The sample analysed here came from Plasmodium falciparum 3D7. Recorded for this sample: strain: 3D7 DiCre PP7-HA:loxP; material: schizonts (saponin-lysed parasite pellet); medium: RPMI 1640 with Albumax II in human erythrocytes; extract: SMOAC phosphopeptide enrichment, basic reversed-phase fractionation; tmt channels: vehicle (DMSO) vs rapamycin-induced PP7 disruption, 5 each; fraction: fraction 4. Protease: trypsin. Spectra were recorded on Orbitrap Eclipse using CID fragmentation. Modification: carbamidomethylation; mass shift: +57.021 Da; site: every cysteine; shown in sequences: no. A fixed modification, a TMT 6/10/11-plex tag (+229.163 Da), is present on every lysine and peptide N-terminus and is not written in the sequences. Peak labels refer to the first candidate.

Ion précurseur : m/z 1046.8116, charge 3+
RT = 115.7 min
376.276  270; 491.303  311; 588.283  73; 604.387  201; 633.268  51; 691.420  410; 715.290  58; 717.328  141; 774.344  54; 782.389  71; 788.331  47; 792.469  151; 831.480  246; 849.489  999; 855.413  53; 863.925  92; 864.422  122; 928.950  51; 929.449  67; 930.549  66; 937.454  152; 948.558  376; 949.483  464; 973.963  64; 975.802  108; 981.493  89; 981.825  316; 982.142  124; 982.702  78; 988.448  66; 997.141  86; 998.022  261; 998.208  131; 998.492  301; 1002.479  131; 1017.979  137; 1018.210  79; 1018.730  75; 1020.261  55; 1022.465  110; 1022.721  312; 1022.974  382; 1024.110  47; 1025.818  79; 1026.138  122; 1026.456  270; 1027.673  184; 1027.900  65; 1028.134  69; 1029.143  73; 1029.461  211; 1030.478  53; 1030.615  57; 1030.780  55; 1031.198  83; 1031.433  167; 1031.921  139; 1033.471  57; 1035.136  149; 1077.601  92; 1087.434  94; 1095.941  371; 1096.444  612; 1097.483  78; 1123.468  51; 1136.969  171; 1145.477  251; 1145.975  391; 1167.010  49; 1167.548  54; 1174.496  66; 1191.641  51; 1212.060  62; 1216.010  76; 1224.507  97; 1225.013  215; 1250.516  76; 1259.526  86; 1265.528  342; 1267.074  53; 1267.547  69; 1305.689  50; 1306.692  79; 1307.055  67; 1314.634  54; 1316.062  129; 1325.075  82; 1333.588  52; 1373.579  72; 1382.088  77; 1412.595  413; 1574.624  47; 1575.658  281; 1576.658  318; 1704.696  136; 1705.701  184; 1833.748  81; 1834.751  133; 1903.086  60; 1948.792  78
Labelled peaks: 376.276 y1+ | 491.303 y2+ | 604.387 y3+ | 691.420 y4+ | 792.469 y5+ | 849.489 y6+ | 948.558 y7+ | 1077.601 y8+ | 1191.641 y9+ | 1305.689 y10+ | 782.389 y12++ | 863.925 y13++ | 937.454 y14++ | 1333.588 y21++ | 588.283 b3+ | 717.328 b4+ | 774.344 b5+ | 1265.528 b9+ | 1412.595 b10+ | 1575.658 b11+ | 1704.696 b12+ | 1833.748 b13+ | 831.480 y6-H2O+ | 930.549 y7-H2O+ | 855.413 y13-NH3++ | 928.950 y14-NH3++ | 1267.074 y20-H2O++ | 1325.075 y21-NH3++ | 1382.088 y22-NH3++ | 1167.548 b9-H3PO4+ | 864.422 y13++ isotope | 929.449 y14-NH3++ isotope | 1306.692 y10+ isotope | 1576.658 b11+ isotope | 1705.701 b12+ isotope | 1834.751 b13+ isotope
Peptide call: ENDEGPS(ph)NIFYEENNEVGTSLDK
Est. probability: 0.99
Modified residues: phosphorylation on S7; Chemical formula: C125[13C]8H203N30[15N]2O53P; Monoisotopic mass: 3137.4120 Da; Bond coverage: 18 of 22; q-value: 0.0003; Source protein: Clathrin light chain (PF3D7_1435500, Q8ILA9); Taxon: Plasmodium falciparum; Residues whose order the peaks leave open: E1-N2, P6-I9